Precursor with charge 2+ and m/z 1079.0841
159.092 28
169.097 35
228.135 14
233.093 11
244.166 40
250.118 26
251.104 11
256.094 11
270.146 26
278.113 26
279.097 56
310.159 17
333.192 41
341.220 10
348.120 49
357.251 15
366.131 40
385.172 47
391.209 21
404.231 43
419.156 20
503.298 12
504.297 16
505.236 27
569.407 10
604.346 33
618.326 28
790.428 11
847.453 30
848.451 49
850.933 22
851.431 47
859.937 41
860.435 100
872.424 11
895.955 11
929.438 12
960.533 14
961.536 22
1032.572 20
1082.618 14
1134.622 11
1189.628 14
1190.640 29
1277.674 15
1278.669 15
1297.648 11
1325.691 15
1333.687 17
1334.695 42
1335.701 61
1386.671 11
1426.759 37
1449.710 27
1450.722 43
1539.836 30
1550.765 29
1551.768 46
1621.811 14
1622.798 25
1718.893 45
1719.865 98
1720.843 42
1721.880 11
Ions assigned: 244.166: y2; 250.118: a2; 278.113: b2; 357.251: y3; 504.297: y9-H2O 2+; 505.236: b4; 569.407: y5; 618.326: b5; 1082.618: y10; 1325.691: y12; 1426.759: y13; 1539.836: y14
Peptide: NYLNIITNEGNINDVILPK
Confidence in the match: secure, 99%
Explained intensity: 16%; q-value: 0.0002
Likely interfering peptide: YDSAPATDGSGTALGWTVAWK [z=2] - 279.097: b2; 333.192: y2; 366.131: b3; 404.231: y3; 503.298: y4; 604.346: y5; 790.428: y6; 960.533: y8; 1333.687: y13

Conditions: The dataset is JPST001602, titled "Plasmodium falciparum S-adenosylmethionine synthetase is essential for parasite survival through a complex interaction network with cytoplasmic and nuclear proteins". Recorded for this sample: organism: Plasmodium falciparum; strain: NF54; extract: streptavidin pull-down of biotinylated proteins; method: nanoLC-MS/MS Orbitrap Exploris 480 DDA positive mode. Protease: trypsin. Spectra were acquired by HCD fragmentation.